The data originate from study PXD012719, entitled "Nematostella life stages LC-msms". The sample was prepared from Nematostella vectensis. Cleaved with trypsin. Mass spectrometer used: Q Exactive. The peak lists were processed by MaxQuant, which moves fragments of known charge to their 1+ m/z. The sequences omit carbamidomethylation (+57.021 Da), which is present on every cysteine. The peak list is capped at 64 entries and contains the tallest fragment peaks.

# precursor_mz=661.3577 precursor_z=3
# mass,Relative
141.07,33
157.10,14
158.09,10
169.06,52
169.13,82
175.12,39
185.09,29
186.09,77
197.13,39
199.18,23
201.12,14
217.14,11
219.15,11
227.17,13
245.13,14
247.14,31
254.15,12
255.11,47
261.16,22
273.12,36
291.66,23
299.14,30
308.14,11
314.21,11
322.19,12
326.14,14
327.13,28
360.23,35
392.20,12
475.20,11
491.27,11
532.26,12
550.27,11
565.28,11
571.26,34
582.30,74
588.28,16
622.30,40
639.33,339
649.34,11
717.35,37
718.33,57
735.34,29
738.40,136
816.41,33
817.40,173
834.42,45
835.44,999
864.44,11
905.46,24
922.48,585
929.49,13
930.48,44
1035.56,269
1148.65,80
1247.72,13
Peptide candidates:
* ANSAMLFVILSPVGPYFR [confident, 99%]
Modifications: none | Calculated monoisotopic mass: 1981.0495 Da | Mass error: +0.9 ppm | Explained intensity: 96% | Bonds covered: 14 of 17 | Protein match: Branched-chain-amino-acid aminotransferase (v1g246094, A7SLW1) | Measured neutral mass: 1981.051 Da
Annotation:
- y(1), 175.12
- y(2), 322.19
- y(4), 582.30
- y(4)++, 291.66
- y(5), 639.33
- y(6), 738.40
- y(7), 835.44
- y(8), 922.48
- y(9), 1035.56
- y(10), 1148.65
- y(11), 1247.72
- b(2), 186.09
- b(3), 273.12
- b(5), 475.20
- b(6), 588.28
- b(7), 735.34
- b(8), 834.42
- y(4)-NH3, 565.28
- y(5)-NH3, 622.30
- y(8)-NH3, 905.46
- b(2)-NH3, 169.06
- b(3)-H2O, 255.11
- b(4)-H2O, 326.14
- b(4)-NH3, 327.13
- b(6)-NH3, 571.26
- b(7)-NH3, 718.33
- b(8)-H2O, 816.41
- b(8)-NH3, 817.40
- b(9)-H2O, 929.49
- b(9)-NH3, 930.48
- a(2), 158.09
- int(VG), 157.10
- int(PV-CO), 169.13
- int(SP), 185.09
- int(PV), 197.13
- int(IL-CO), 199.18
- int(LS), 201.12
- int(ML-CO), 217.14
- int(FV-CO), 219.15
- int(IL), 227.17
- int(ML), 245.13
- int(FV), 247.14
- int(PVG), 254.15
- int(LF), 261.16
- int(ILS), 314.21
- int(LFV), 360.23
- int(MLF), 392.20
- int(MLFV), 491.27